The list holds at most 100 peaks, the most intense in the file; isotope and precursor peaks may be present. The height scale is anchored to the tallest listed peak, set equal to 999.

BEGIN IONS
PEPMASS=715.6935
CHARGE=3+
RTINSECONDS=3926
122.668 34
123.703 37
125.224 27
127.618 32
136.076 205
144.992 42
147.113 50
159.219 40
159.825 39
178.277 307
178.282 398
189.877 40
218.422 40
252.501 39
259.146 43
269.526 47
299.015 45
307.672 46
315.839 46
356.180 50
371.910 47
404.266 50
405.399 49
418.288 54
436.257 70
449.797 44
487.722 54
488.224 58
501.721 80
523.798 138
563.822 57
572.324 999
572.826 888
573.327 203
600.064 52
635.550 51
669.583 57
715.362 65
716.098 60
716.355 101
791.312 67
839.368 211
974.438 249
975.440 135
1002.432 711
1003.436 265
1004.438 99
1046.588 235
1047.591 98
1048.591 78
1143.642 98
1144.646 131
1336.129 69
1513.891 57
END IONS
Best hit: ARDYFEGYPPSSPSFAILK
Confidence: toss-up, 60%
Neutral mass: 2144.059 Da
Fragment annotation: y_11(2+) = 572.324 | y_11(2+) isotope = 572.826 | b_8 = 1002.432 | b_8 isotope = 1003.436 | a_8 = 974.438 | y_10 = 1046.588 | b_7 = 839.368 | imm(Y) = 136.076 | y_11(2+) 2nd isotope = 573.327 | y_10(2+) = 523.798 | a_8 isotope = 975.440 | y_11 isotope = 1144.646 | b_8 2nd isotope = 1004.438 | y_11 = 1143.642 | y_10 isotope = 1047.591 | b_8(2+) = 501.721 | y_10 2nd isotope = 1048.591 | b_4-18 = 488.224 | y_1 = 147.113

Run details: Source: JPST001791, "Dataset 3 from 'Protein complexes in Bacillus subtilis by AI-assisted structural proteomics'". The sample under study is from Bacillus subtilis subsp. subtilis str. 168. The proteins underwent trypsin digestion. Measurements were performed with Orbitrap Fusion Lumos as the instrument.